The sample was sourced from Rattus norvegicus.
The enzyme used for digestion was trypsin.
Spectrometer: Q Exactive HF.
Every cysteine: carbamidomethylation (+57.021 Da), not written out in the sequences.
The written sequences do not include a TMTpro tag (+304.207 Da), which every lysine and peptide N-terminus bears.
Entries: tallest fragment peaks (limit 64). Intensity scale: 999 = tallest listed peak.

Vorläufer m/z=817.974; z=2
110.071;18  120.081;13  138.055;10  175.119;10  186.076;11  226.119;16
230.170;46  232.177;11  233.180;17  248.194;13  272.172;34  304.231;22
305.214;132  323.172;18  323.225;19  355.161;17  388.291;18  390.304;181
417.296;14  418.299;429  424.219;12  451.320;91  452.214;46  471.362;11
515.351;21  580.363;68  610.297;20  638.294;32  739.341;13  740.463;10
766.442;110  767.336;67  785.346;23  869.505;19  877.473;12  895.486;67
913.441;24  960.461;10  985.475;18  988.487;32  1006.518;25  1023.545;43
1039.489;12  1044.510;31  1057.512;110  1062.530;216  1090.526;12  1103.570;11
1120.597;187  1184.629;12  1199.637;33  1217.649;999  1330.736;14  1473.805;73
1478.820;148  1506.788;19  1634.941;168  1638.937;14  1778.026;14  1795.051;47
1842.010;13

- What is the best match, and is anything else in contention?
  LPPQEWEK - high, 99%

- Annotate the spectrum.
  - 451.320: y1
- 580.363: y2
- 766.442: y3
- 895.486: y4
- 1023.545: y5
- 1120.597: y6
- 1217.649: y7
- 418.299: b1
- 515.351: b2
- 740.463: b4
- 869.505: b5
- 1184.629: b7
- 877.473: y4-H2O
- 1006.518: y5-NH3
- 1103.570: y6-NH3
- 1199.637: y7-H2O
- 390.304: a1
- 1634.941: p
- 226.119: internal PQ
- 323.172: internal PPQ
- 355.161: internal PQE
- 452.214: internal PPQE
- 638.294: internal PPQEW
- 767.336: internal PPQEWE
- 305.214: tag ion

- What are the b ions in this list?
  b1, b2, b4, b5 and b7.

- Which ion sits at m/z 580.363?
  m/z 580.363, ion y2, the last 2 residues (EK), charge 1+.

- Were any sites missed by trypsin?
  None were missed.

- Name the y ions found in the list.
  y1, y2, y3, y4, y5, y6 and y7.